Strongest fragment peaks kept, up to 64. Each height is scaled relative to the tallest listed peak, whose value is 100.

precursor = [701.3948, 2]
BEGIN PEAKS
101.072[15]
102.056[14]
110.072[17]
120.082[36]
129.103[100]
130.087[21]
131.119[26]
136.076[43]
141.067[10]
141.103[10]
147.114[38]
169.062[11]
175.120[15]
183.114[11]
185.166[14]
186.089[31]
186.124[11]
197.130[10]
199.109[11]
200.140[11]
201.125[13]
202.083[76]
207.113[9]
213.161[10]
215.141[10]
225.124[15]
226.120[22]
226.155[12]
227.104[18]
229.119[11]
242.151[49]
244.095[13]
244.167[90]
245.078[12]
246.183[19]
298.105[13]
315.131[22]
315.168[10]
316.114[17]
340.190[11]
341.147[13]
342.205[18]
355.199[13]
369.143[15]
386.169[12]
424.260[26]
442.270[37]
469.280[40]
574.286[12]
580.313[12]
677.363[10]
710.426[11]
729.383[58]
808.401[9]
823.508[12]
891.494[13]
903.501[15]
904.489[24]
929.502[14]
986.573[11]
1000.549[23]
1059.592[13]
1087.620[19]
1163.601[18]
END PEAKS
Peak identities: 147.114 (y1 +K), 244.167 (y2 +P), 469.280 (y4 +PQ), 710.426 (y6 +LQ), 823.508 (y7 +L), 986.573 (y8 +Y), 1087.620 (y9 +T), 202.083 (b2 +SN), 315.168 (b3 +I), 129.103 (y1-H2O), 130.087 (y1-NH3), 226.155 (y2-H2O), 355.199 (y3-NH3), 580.313 (y5-NH3), 101.072 (Q immonium), 136.076 (Y immonium)
Rank 1: SNITYLLQPQPK
Confidence in the match: very strong
Monoisotopic mass: 1400.7664 Da | Error: +6.2 ppm | Share of listed intensity explained: 39% | Neutral mass: 1400.775 Da | Residues whose order the peaks leave open: S1-N2, L7-Q8, P9-Q10

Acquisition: Sample source (organism): Candida albicans. The sample: material: isolated mitochondria; extract: FASP trypsin digest. Digestion: trypsin. Instrument and fragmentation method: LTQ Orbitrap Elite, HCD.